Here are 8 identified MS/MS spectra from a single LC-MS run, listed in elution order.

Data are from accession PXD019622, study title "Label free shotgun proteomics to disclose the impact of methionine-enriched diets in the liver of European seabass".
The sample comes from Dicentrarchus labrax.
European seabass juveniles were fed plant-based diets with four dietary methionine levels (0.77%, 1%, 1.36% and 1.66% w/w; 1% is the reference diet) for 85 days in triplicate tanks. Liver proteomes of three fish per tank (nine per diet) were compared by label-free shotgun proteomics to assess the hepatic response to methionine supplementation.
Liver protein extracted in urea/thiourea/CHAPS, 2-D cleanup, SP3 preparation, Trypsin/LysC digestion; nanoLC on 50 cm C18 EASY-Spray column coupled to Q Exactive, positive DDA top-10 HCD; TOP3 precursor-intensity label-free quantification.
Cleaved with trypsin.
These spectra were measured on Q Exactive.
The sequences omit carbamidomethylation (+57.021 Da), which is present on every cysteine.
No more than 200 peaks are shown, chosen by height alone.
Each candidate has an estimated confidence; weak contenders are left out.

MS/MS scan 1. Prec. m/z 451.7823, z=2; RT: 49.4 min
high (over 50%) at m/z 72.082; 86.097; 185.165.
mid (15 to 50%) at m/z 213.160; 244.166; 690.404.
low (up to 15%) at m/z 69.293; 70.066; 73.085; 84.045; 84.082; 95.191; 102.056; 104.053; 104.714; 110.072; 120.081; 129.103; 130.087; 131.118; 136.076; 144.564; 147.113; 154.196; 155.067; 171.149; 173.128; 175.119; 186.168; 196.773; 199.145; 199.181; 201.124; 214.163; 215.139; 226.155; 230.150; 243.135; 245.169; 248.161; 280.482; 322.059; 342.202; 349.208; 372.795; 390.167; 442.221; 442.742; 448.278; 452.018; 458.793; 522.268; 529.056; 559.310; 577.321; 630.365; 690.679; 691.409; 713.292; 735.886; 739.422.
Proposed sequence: VLLEVTTK (confident)
Mods: none
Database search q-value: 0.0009
Precursor neutral mass: 901.550 Da
Peak labels: 72.08 (immonium V), 73.09 (immonium V M+1), 84.05 (immonium E-H2O), 84.08 (immonium K-NH3), 86.10 (immonium L/I), 102.06 (immonium E), 129.10 (y1-H2O), 130.09 (y1-NH3), 147.11 (y1), 173.13 (internal VT-CO), 185.17 (a2), 186.17 (a2 M+1), 201.12 (internal VT), 213.16 (b2), 214.16 (b2 M+1), 215.14 (internal LE-CO), 230.15 (y2-H2O), 243.14 (internal LE), 248.16 (y2), 342.20 (internal LEV), 349.21 (y3), 448.28 (y4), 559.31 (y5-H2O), 577.32 (y5), 690.40 (y6), 691.41 (y6 M+1)

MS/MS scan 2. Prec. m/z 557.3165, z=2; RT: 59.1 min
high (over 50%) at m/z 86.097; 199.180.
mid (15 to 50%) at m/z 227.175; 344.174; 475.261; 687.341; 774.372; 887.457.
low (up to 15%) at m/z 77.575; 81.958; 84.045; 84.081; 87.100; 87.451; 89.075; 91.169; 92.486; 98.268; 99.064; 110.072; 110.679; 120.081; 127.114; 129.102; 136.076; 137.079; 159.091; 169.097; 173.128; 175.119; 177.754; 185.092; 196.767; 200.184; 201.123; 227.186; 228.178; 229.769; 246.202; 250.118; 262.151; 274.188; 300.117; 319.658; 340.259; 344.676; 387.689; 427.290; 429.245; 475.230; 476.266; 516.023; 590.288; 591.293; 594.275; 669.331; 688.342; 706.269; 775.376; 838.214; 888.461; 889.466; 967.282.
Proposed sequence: LIISPDGGVSR (confident)
Mods: none
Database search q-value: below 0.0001
Precursor neutral mass: 1112.618 Da
Peak labels: 86.10 (immonium L/I), 87.10 (immonium L/I M+1), 173.13 (internal IS-CO), 175.12 (y1), 185.09 (internal SP), 199.18 (a2), 200.18 (a2 M+1), 201.12 (internal IS), 227.18 (b2), 228.18 (b2 M+1), 262.15 (y2), 300.12 (internal SPD), 340.26 (b3), 344.17 (y7²⁺), 344.68 (y7²⁺ M+1), 387.69 (y8²⁺), 427.29 (b4), 475.26 (y5), 476.27 (y5 M+1), 590.29 (y6), 591.29 (y6 M+1), 669.33 (y7-H2O), 687.34 (y7), 688.34 (y7 M+1), 774.37 (y8), 775.38 (y8 M+1), 887.46 (y9), 888.46 (y9 M+1), 889.47 (y9 M+2)

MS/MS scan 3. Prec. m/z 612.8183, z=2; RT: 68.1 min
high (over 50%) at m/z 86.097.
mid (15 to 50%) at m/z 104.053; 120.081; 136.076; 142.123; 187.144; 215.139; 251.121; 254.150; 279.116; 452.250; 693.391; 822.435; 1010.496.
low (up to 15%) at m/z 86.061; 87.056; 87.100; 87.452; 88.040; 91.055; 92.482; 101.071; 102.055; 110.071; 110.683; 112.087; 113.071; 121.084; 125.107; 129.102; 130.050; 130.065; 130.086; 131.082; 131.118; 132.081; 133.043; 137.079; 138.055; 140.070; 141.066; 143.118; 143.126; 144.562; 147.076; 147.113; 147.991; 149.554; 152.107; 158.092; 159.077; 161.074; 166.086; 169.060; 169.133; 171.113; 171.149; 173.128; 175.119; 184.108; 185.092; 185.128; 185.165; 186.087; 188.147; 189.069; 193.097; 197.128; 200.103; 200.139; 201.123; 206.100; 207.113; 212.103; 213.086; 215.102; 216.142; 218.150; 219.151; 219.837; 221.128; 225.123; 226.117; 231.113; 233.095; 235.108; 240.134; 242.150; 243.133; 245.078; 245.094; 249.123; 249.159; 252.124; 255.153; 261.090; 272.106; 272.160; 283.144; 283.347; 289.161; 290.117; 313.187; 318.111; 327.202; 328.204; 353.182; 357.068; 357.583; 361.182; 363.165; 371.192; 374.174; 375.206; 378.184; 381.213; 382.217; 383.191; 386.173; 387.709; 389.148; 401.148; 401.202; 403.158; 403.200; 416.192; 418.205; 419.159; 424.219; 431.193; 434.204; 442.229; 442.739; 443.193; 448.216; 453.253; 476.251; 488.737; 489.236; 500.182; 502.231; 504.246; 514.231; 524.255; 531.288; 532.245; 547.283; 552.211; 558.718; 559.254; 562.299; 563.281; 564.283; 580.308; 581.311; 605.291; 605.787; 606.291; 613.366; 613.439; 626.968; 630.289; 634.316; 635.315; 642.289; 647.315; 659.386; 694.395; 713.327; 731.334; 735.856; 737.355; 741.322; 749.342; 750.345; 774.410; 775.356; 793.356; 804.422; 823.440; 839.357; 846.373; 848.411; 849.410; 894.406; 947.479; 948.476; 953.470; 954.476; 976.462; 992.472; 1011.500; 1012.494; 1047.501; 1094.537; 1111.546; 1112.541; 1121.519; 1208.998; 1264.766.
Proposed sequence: LTGMELQAYAK (confident)
Mods: none
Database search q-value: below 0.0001
Precursor neutral mass: 1223.622 Da
Peak labels: 86.10 (immonium L/I), 87.10 (immonium L/I M+1), 101.07 (immonium Q), 102.06 (immonium E), 104.05 (immonium M), 129.10 (y1-H2O), 130.09 (y1-NH3), 131.08 (internal TG-CO), 136.08 (immonium Y), 137.08 (immonium Y M+1), 141.07 (internal TG-H2O), 147.11 (y1), 159.08 (internal TG), 161.07 (internal GM-CO), 187.14 (a2), 188.15 (a2 M+1), 189.07 (internal GM), 197.13 (b2-H2O), 200.10 (internal QA), 200.14 (y2-H2O), 201.12 (y2-NH3), 207.11 (internal AY-CO), 215.14 (b2), 216.14 (b2 M+1), 218.15 (y2), 219.15 (y2 M+1), 225.12 (internal EL-H2O), 233.10 (internal ME-CO), 235.11 (internal AY), 242.15 (internal LQ), 243.13 (internal EL), 254.15 (b3-H2O), 255.15 (b3-H2O M+1), 261.09 (internal ME), 272.11 (internal TGM-H2O), 272.16 (b3), 290.12 (internal TGM), 313.19 (internal LQA), 318.11 (internal GME), 353.18 (internal ELQ-H2O), 363.17 (internal QAY), 371.19 (internal ELQ), 374.17 (internal MEL), 375.21 (a4), 381.21 (y3), 382.22 (y3 M+1), 403.20 (b4), 419.16 (internal TGME), 431.19 (internal GMEL), 434.20 (internal QAYA), 442.23 (internal ELQA), 452.25 (y4), 453.25 (y4 M+1), 476.25 (internal LQAY), 502.23 (internal MELQ), 504.25 (a5), 514.23 (b5-H2O), 532.25 (b5), 563.28 (y5-NH3), 564.28 (y5-NH3 M+1), 580.31 (y5), 581.31 (y5 M+1), 693.39 (y6), 694.40 (y6 M+1), 804.42 (y7-H2O), 822.44 (y7), 823.44 (y7 M+1), 953.47 (y8), 954.48 (y8 M+1), 1010.50 (y9), 1011.50 (y9 M+1), 1012.49 (y9 M+2), 1111.55 (y10), 1112.54 (y10 M+1)

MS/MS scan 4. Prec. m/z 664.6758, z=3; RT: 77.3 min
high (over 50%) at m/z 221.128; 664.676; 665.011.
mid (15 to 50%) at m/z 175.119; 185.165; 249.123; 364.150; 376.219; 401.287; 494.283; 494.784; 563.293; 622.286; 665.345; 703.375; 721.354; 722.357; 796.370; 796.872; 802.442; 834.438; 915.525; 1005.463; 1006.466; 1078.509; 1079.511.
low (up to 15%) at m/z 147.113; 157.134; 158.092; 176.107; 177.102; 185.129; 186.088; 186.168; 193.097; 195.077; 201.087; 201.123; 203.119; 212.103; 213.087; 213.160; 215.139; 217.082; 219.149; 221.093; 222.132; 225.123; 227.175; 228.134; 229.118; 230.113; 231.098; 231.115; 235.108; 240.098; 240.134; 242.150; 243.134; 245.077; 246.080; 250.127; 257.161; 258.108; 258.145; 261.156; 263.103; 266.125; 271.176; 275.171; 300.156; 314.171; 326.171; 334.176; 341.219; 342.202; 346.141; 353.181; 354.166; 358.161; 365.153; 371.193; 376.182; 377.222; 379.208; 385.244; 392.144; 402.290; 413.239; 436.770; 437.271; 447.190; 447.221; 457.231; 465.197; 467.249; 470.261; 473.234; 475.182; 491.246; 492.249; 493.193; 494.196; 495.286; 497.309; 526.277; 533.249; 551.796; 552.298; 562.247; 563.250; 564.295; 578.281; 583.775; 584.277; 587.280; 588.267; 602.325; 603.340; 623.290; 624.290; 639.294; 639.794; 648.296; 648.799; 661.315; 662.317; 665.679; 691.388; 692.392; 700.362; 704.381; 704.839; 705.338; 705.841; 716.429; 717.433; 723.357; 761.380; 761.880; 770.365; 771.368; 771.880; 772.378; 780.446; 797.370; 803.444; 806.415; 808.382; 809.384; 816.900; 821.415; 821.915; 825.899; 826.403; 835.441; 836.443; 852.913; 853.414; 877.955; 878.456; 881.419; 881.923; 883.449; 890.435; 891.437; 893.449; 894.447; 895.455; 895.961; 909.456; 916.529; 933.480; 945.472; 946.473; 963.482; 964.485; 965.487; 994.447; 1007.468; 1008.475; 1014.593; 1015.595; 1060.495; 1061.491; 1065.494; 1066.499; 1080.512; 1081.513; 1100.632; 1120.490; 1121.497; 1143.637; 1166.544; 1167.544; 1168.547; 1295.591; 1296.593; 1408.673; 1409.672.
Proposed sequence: GYLVGREDDDRLSDIIR (confident)
Mods: none
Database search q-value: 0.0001
Precursor neutral mass: 1991.006 Da
Peak labels: 158.09 (y1-NH3), 175.12 (y1), 193.10 (a2), 221.09 (b2), 271.18 (y2-NH3), 334.18 (b3), 342.20 (internal DII), 401.29 (y3), 402.29 (y3 M+1), 436.77 (y7²⁺), 437.27 (y7²⁺ M+1), 494.28 (y8²⁺), 494.78 (y8²⁺ M+1), 495.29 (y8²⁺ M+2), 551.80 (y9²⁺), 552.30 (y9²⁺ M+1), 603.34 (y5), 664.68 (p³⁺), 665.01 (p³⁺ M+1), 665.35 (p³⁺ M+2), 665.68 (p³⁺ M+3), 716.43 (y6), 717.43 (y6 M+1), 771.88 (y13-NH3²⁺), 772.38 (y13-NH3²⁺ M+1), 796.37 (b14²⁺), 796.87 (b14²⁺ M+1), 797.37 (b14²⁺ M+2), 821.42 (y14-NH3²⁺), 821.92 (y14-NH3²⁺ M+1), 852.91 (b15²⁺), 853.41 (b15²⁺ M+1), 877.96 (y15-NH3²⁺), 878.46 (y15-NH3²⁺ M+1), 890.44 (b8), 891.44 (b8 M+1), 909.46 (b16²⁺), 1005.46 (b9), 1006.47 (b9 M+1), 1007.47 (b9 M+2), 1008.48 (b9 M+3), 1120.49 (b10), 1121.50 (b10 M+1)
Likely also present: TFDEIVMDTQK, charge 2, m/z 663.82; its peaks: 147.11 (y1), 249.12 (b2), 275.17 (y2), 364.15 (b3), 376.22 (y3), 491.25 (y4), 493.19 (b4), 622.29 (y5), 721.35 (y6), 834.44 (y7), 963.48 (y8), 1078.51 (y9)

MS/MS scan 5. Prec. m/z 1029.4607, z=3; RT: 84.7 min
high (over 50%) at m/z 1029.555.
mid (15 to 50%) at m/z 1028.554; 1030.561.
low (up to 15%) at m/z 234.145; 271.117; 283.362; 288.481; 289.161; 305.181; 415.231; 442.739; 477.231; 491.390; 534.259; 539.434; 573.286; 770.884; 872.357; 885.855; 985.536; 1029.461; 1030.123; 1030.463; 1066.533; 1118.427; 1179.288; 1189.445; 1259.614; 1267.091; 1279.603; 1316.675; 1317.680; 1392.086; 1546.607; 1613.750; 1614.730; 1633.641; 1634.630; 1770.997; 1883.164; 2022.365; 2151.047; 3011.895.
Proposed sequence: LPMPNLRDELHHSGWNACSSCFGDASK (fairly confident)
Mods: only the fixed ones
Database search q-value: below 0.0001
Precursor neutral mass: 3085.360 Da
Peak labels: 234.15 (y2), 305.18 (y3), 477.23 (y5), 770.88 (b13²⁺), 885.86 (y16²⁺), 1029.46 (p³⁺), 1066.53 (b9), 1118.43 (y10), 1189.45 (y11), 1316.68 (b11), 1317.68 (b11 M+1), 1546.61 (y14), 1633.64 (y15), 1634.63 (y15 M+1)

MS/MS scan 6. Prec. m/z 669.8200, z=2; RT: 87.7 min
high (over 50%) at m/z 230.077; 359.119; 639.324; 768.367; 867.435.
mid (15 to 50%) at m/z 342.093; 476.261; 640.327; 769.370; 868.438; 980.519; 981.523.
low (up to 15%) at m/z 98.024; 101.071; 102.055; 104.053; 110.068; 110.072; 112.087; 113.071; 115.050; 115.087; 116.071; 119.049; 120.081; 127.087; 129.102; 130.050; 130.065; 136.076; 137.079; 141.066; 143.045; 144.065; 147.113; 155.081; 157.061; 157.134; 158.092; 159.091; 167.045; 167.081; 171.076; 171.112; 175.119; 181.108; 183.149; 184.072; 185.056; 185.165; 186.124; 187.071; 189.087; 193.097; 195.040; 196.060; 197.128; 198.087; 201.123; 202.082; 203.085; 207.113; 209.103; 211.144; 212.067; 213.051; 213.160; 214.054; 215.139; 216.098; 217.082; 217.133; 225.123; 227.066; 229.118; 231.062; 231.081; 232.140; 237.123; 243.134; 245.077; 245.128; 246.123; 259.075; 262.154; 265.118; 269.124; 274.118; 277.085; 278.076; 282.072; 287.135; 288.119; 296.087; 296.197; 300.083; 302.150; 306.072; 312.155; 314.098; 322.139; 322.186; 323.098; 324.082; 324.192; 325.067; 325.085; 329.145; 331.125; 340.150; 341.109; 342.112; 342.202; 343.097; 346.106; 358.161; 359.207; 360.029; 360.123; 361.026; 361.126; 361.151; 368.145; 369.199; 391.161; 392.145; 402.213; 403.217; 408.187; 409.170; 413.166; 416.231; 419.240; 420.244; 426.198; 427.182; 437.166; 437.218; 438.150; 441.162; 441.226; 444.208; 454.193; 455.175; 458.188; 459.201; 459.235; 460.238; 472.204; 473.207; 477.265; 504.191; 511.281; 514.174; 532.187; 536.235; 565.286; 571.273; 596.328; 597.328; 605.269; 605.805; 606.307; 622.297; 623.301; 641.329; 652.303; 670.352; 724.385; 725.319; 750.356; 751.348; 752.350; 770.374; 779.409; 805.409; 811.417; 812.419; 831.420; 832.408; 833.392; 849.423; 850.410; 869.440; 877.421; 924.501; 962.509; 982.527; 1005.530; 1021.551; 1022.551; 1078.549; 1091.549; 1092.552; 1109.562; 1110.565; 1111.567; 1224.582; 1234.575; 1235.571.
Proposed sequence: NDEIVEYGPFR (confident)
Mods: none
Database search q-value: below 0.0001
Precursor neutral mass: 1337.625 Da
Peak labels: 102.06 (immonium E), 112.09 (immonium R-NH3), 120.08 (immonium F), 127.09 (internal GP-CO), 136.08 (immonium Y), 137.08 (immonium Y M+1), 155.08 (internal GP), 158.09 (y1-NH3), 175.12 (y1), 185.17 (internal IV-CO), 201.12 (internal VE-CO), 202.08 (a2), 203.09 (a2 M+1), 212.07 (b2-H2O), 213.05 (b2-NH3), 213.16 (internal IV), 214.05 (b2-NH3 M+1), 215.14 (internal EI-CO), 217.08 (internal DE-CO), 217.13 (internal PF-CO), 225.12 (internal EI-H2O), 227.07 (internal DE-H2O), 229.12 (internal VE), 230.08 (b2), 231.08 (b2 M+1), 243.13 (internal EI), 245.08 (internal DE), 245.13 (internal PF), 302.15 (internal GPF), 322.19 (y2), 324.19 (internal EIV-H2O), 331.13 (a3), 340.15 (internal DEI-H2O), 341.11 (b3-H2O), 342.09 (b3-NH3), 342.11 (b3-H2O M+1), 342.20 (internal EIV), 343.10 (b3-NH3 M+1), 358.16 (internal DEI), 359.12 (b3), 360.12 (b3 M+1), 361.13 (b3 M+2), 402.21 (y3-NH3), 403.22 (y3-NH3 M+1), 419.24 (y3), 420.24 (y3 M+1), 444.21 (a4), 454.19 (b4-H2O), 455.18 (b4-NH3), 459.24 (y4-NH3), 460.24 (y4-NH3 M+1), 472.20 (b4), 473.21 (b4 M+1), 476.26 (y4), 477.27 (y4 M+1), 571.27 (b5), 622.30 (y5-NH3), 623.30 (y5-NH3 M+1), 639.32 (y5), 640.33 (y5 M+1), 641.33 (y5 M+2), 750.36 (y6-H2O), 751.35 (y6-NH3), 752.35 (y6-NH3 M+1), 768.37 (y6), 769.37 (y6 M+1), 770.37 (y6 M+2), 849.42 (y7-H2O), 850.41 (y7-NH3), 867.44 (y7), 868.44 (y7 M+1), 869.44 (y7 M+2), 962.51 (y8-H2O), 980.52 (y8), 981.52 (y8 M+1), 982.53 (y8 M+2), 1091.55 (y9-H2O), 1092.55 (y9-H2O M+1), 1109.56 (y9), 1110.57 (y9 M+1), 1111.57 (y9 M+2), 1224.58 (y10)

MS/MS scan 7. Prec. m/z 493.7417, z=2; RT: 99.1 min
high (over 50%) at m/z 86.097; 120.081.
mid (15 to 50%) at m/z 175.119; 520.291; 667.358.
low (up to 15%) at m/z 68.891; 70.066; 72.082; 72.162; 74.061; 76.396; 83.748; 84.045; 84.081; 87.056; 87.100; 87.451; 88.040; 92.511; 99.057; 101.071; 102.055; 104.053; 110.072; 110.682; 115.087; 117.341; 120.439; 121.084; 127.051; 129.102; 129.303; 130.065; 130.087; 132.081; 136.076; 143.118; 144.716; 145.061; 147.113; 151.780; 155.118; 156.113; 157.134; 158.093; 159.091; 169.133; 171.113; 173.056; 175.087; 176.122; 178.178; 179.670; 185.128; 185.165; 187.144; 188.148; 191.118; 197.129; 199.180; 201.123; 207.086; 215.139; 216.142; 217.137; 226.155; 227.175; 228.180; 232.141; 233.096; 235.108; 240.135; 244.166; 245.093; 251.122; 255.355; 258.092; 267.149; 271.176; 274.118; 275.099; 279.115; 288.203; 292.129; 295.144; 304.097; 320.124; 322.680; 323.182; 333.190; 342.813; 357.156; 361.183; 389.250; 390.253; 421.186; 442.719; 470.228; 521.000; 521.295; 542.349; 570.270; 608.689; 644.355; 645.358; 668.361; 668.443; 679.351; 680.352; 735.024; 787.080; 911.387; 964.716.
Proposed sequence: GDFFMTLR (confident)
Mods: none
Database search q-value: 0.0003
Precursor neutral mass: 985.469 Da
Peak labels: 74.06 (immonium T), 86.10 (immonium L/I), 87.10 (immonium L/I M+1), 88.04 (immonium D), 104.05 (immonium M), 120.08 (immonium F), 121.08 (immonium F M+1), 145.06 (a2), 158.09 (y1-NH3), 173.06 (b2), 175.12 (y1), 176.12 (y1 M+1), 187.14 (internal TL-CO), 188.15 (internal TL-CO M+1), 197.13 (internal TL-H2O), 215.14 (internal TL), 233.10 (internal MT), 251.12 (internal FM-CO), 267.15 (internal FF-CO), 271.18 (y2-NH3), 279.12 (internal FM), 288.20 (y2), 292.13 (a3), 295.14 (internal FF), 320.12 (b3), 389.25 (y3), 390.25 (y3 M+1), 520.29 (y4), 521.30 (y4 M+1), 667.36 (y5), 668.36 (y5 M+1)

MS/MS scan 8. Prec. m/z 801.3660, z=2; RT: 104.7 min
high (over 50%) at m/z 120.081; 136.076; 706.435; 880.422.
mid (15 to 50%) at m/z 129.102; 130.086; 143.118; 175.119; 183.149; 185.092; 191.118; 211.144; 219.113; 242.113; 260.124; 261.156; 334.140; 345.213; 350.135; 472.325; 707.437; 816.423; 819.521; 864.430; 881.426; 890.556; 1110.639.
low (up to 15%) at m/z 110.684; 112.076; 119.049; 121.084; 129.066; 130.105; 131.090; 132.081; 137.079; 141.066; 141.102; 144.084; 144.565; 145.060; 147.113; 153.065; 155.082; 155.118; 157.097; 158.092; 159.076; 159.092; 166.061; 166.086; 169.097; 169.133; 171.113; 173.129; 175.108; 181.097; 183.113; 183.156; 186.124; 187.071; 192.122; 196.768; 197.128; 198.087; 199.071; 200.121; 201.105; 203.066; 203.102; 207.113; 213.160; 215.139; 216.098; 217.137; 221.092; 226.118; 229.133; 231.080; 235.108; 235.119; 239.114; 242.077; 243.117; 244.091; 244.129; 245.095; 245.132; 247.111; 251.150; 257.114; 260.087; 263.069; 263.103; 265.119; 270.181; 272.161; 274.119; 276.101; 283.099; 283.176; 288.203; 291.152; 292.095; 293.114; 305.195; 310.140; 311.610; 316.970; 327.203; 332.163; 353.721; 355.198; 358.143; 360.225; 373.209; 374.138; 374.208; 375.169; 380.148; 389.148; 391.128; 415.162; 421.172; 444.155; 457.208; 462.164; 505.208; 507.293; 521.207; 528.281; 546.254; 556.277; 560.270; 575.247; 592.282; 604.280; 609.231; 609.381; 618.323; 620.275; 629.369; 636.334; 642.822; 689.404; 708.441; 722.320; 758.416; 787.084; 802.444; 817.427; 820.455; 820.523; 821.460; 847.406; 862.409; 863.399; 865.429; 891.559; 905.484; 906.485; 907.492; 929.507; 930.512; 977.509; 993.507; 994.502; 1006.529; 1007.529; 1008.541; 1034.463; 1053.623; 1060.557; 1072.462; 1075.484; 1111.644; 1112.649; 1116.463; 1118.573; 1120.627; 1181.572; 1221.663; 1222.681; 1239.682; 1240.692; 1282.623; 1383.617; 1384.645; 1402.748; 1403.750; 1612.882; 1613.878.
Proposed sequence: AFDSGMLPM[Oxidation]EFVNK (fairly confident)
Mods: oxidation on M9
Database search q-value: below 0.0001
Precursor neutral mass: 1600.717 Da
Peak labels: 120.08 (immonium F), 121.08 (immonium F M+1), 129.10 (y1-H2O), 130.09 (y1-NH3), 130.11 (y1-H2O M+1), 131.09 (y1-NH3 M+1), 147.11 (y1), 191.12 (a2), 192.12 (a2 M+1), 201.11 (b2-H2O), 219.11 (b2), 242.08 (internal DSG-H2O), 244.13 (y2-NH3), 260.09 (internal DSG), 261.16 (y2), 276.10 (internal SGM), 334.14 (b3), 350.14 (internal FDS), 360.23 (y3), 374.14 (internal PM[Oxidation]E), 391.13 (internal DSGM), 421.17 (b4), 507.29 (y4), 521.21 (internal PM[Oxidation]EF), 609.23 (b6), 618.32 (y5-H2O), 620.28 (internal PM[Oxidation]EFV), 636.33 (y5), 722.32 (b7), 816.42 (y7-CH4SO), 817.43 (y7-CH4SO M+1), 862.41 (y7-H2O), 863.40 (y7-NH3), 880.42 (y7), 881.43 (y7 M+1), 929.51 (y8-CH4SO), 930.51 (y8-CH4SO M+1), 993.51 (y8), 994.50 (y8 M+1), 1181.57 (y10), 1383.62 (y12)
Likely also present: TTGIVM[Oxidation]DSGDGVTHTVPIYEGYALPHAILR, charge 4, m/z 800.66; its peaks: 175.12 (y1), 203.10 (b2), 260.12 (b3), 288.20 (y2), 373.21 (b4), 472.33 (y4), 609.38 (y5), 706.44 (y6), 819.52 (y7), 890.56 (y8), 1053.62 (y9), 1110.64 (y10), 1239.68 (y11), 1402.75 (y12), 1612.88 (y14)